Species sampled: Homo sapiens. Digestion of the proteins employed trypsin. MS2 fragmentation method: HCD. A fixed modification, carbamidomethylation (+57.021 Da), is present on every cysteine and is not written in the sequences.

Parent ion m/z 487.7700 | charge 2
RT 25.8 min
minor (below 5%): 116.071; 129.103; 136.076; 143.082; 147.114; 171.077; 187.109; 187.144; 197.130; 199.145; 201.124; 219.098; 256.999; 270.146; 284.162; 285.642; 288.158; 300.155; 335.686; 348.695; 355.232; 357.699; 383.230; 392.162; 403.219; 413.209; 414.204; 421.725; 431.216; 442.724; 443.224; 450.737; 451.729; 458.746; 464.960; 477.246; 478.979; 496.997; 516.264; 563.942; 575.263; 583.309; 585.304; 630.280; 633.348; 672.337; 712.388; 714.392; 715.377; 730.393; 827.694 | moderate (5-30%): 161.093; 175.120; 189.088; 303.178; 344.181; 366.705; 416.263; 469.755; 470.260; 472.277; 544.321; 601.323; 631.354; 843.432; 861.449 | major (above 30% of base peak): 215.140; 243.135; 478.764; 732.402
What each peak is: y1 +R 175.120, y2 +Q 303.178, y3 +L 416.263, y4 +Q 544.321, y5 +S 631.354, y6 +T 732.402, y6^2 366.705, y7 +Q[Deamidated] 861.449, b2 +LQ[Deamidated] 243.135, b3 +T 344.181, b4 +S 431.216, y6-18 714.392, y6-17 715.377, y6-18^2 357.699, y7-18 843.432, b4-18 413.209, a2 215.140, a4 403.219, precursor-18^2 478.764, internal TS-28 161.093, internal TS-18 171.077, internal TS 189.088
Proposed peptide: LQ[Deamidated]TSQLQR (0.99)
Elemental formula: C40H71N13O15 | Precursor error: +6.3 ppm | Bond coverage: 7 of 7 | Observed mass: 973.525 Da